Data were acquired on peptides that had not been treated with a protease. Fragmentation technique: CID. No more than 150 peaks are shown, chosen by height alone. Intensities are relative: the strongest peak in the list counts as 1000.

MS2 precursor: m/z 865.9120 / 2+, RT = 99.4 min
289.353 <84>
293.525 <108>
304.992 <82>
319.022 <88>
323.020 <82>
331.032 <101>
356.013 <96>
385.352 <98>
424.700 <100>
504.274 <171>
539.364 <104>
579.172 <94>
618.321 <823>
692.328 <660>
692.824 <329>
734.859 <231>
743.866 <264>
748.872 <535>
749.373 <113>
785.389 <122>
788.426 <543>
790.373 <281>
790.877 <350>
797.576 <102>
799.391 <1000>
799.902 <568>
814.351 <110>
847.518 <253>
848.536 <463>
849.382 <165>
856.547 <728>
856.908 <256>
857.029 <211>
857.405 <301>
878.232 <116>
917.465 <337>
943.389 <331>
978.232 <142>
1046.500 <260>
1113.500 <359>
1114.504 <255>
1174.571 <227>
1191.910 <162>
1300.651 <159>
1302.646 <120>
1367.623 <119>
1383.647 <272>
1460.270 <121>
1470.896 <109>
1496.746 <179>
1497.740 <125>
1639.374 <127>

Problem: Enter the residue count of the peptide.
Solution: The peptide has 15 residues.

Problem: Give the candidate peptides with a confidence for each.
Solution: DALEQQEEGINRLTD
Estimated probability: 0.99

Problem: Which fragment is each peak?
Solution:
799.391  b14²⁺
618.321  y5
692.328  b12²⁺
788.426  y7
748.872  b13²⁺
1113.500  b10
790.877  b14-NH3²⁺
917.465  y8
943.389  b8
692.824  b12²⁺+i
857.405  prec-NH3²⁺
790.373  b14-H2O²⁺
1383.647  b12
1046.500  y9
856.908  prec-H2O²⁺
1114.504  b10+i
1174.571  y10
1496.746  b13
504.274  y4
1497.740  b13+i
1302.646  y11
749.373  b13²⁺+i
814.351  b7

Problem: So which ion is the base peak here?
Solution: The m/z 799.391 peak is b14²⁺, meaning the first 14 residues (DALEQQEEGINRLT), charge 2+.

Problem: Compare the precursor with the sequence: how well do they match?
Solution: Taking 865.9132 as the calculated m/z, the error equals -1.4 ppm.